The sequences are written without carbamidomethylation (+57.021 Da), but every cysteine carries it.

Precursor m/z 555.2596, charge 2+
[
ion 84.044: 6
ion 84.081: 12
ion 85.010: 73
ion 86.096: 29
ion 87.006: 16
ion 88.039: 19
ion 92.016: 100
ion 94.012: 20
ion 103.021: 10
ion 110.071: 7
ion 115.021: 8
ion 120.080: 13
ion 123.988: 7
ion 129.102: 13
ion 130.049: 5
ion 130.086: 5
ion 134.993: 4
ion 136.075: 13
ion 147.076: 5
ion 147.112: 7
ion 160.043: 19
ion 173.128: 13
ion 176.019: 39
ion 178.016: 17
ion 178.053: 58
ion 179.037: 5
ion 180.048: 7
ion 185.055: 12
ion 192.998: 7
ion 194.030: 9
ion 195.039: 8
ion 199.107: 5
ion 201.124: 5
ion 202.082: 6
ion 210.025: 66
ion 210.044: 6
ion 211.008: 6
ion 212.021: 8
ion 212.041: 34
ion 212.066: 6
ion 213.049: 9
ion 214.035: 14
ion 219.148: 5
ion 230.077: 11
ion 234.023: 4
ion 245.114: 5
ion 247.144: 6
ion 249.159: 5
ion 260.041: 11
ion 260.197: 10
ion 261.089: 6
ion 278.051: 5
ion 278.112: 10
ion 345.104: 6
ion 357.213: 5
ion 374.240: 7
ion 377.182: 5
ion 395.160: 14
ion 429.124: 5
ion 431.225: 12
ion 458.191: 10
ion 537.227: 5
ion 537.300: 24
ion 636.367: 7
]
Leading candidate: DNDEVYNLK
P(correct): 99%
Not ruled out: none close
Calculated mass: 1108.5037 Da
Intensity explained: 21%
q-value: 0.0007
Source protein: Testis expressed gene 21 (Tex21, Q9R0U9)
Position in protein: 219-227
Taxon: Mus musculus
Residues the ladder does not order: D1-N2
Peak identities: {"84.044": "imm(E-18)", "84.081": "imm(K-17)", "86.096": "imm(L/I)", "88.039": "a1", "129.102": "y1-18", "130.086": "y1-17", "136.075": "imm(Y)", "147.112": "y1", "202.082": "a2", "212.066": "b2-18", "213.049": "b2-17", "230.077": "b2", "260.197": "y2", "345.104": "b3", "357.213": "y3-17", "374.240": "y3", "537.300": "y4", "636.367": "y5"}

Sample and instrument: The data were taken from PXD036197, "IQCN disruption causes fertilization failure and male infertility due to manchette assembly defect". The sample was sourced from Mus musculus. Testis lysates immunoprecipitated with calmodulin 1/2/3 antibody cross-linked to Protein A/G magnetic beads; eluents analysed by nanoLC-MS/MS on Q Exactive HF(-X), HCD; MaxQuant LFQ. Sample conditions: strain: C57BL/6J; material: testis; time: 8 weeks of age; extract: calmodulin immunoprecipitation eluate. Digestion was done with trypsin. Mass spectrometer: Q Exactive HF. Charge deconvolution was applied to those fragments whose charge was readable.